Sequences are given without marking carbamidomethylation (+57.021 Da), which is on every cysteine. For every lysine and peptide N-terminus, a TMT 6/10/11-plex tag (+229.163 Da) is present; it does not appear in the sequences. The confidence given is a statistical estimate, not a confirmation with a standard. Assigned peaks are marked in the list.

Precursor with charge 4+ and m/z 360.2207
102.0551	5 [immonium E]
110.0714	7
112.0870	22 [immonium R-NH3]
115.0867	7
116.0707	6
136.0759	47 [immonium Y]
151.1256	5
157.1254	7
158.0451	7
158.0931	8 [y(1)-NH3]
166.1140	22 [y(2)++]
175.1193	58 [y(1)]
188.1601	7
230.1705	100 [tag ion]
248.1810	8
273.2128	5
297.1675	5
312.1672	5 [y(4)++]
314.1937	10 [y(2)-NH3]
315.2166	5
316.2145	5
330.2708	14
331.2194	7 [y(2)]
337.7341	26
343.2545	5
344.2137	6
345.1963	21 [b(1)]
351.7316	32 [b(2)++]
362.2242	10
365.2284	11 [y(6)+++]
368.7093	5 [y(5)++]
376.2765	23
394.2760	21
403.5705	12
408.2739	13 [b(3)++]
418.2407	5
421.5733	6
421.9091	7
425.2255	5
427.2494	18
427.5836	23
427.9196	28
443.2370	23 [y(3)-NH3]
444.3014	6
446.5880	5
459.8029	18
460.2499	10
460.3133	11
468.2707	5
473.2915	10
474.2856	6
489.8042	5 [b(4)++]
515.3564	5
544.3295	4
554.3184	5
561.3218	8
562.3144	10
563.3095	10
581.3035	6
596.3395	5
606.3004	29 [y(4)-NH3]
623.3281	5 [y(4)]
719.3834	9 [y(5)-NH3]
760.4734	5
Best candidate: DKLYERR 99%
PTMs: only the fixed ones; Chemical formula: C58[13C]8H110N16[15N]2O17; Precursor mass error: +2.2 ppm; Bond coverage: 6 of 6; Organism: Mus musculus; Measured neutral mass: 1436.854 Da

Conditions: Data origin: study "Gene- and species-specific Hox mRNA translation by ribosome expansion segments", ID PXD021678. This sample is of Mus musculus origin. Conditions of this sample: strain: C3H/10T1/2; material: cell lysate; extract: 4xS1m aptamer RNA pulldown, RNase A eluate. Proteins were cut into peptides with trypsin. MS2 spectra: HCD, acquired on LTQ Orbitrap Elite.